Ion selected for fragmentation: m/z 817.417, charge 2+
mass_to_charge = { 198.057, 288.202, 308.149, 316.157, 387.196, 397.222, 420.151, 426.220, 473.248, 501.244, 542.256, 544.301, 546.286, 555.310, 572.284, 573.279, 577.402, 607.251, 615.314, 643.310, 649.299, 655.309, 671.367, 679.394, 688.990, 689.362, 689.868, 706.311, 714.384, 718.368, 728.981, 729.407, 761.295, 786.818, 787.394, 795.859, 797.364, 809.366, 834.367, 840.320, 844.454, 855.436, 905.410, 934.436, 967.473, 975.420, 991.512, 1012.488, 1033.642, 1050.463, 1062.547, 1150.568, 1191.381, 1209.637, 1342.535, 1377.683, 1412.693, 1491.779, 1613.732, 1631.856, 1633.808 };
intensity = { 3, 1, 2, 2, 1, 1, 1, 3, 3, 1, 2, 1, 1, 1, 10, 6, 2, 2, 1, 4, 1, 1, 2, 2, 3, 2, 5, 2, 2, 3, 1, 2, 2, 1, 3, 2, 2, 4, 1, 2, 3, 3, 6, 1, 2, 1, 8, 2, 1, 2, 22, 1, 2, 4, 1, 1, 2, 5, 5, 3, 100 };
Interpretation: AAGGPAFAFDGVEGVLR (confidence 0.99)
PTMs: none
Formula: C74H112N20O22
Monoisotopic mass: 1632.8260 Da
Backbone bonds with an ion: 8 of 16
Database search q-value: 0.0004
Neutral mass: 1632.819 Da
Termini: one end was not made by the enzyme
Residues the ladder does not order: P5-A6, G11-V15, L16-R17
Identified fragments: 288.202 = y2, 844.454 = y8, 991.512 = y9, 1062.547 = y10, 1209.637 = y11, 689.362 = y13^2, 1491.779 = y15, 572.284 = b7, 643.310 = b8, 905.410 = b10, 649.299 = internal PAFAFD

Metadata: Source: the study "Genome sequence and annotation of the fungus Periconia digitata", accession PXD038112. Sample source (organism): Periconia digitata. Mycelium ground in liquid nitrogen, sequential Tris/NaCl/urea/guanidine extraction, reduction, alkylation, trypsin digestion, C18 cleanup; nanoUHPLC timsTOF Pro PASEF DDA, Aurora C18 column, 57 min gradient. Experimental condition: strain: Y3 (CNCM I-4278); material: mycelium. Proteins were digested with trypsin. MS used: timsTOF Pro.